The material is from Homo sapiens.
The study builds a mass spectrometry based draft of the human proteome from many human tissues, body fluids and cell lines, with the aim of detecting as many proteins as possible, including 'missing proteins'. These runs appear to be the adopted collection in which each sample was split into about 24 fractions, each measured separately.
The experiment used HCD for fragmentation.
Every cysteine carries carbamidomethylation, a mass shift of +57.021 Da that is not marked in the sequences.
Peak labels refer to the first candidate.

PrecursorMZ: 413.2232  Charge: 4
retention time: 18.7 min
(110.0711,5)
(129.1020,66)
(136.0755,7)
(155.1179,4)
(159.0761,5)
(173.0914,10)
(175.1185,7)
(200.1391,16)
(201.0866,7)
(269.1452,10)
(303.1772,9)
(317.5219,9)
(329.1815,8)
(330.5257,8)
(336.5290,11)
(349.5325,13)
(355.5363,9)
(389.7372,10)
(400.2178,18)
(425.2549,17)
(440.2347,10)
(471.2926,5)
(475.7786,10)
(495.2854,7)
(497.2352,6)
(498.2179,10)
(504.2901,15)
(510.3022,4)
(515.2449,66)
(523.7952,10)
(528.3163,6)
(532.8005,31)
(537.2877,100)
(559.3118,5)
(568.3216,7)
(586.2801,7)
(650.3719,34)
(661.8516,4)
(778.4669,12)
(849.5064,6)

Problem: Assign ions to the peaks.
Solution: immonium H = 110.0711 | int. GT = 159.0761 | int. TA = 173.0914 | y1 = 175.1185 | b2 = 200.1391 | int. AE = 201.0866 | y4 2+ = 269.1452 | y2 = 303.1772 | y8 3+ = 317.5219 | b3 = 329.1815 | y9 3+ = 336.5290 | y10 3+ = 355.5363 | y6 2+ = 389.7372 | b4 = 400.2178 | y7 2+ = 425.2549 | y3 = 440.2347 | y8 2+ = 475.7786 | y9-H2O 2+ = 495.2854 | b5-H2O = 497.2352 | b5-NH3 = 498.2179 | y9 2+ = 504.2901 | b5 = 515.2449 | y10-H2O 2+ = 523.7952 | y10 2+ = 532.8005 | y4 = 537.2877 | y11-H2O 2+ = 559.3118 | y11 2+ = 568.3216 | b6 = 586.2801 | y5 = 650.3719 | y6 = 778.4669 | y7 = 849.5064

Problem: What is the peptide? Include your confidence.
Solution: KAEADAGGTAKLPHQR
Estimated probability: 99%

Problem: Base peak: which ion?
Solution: The ion observed at m/z 537.2877 is y4. It represents the last 4 residues (PHQR), charge 1+.

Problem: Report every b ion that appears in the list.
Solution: b2, b3, b4, b5 and b6.

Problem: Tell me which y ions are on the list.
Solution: y1, y2, y3, y4, y5, y6, y7, y8, y9, y10 and y11.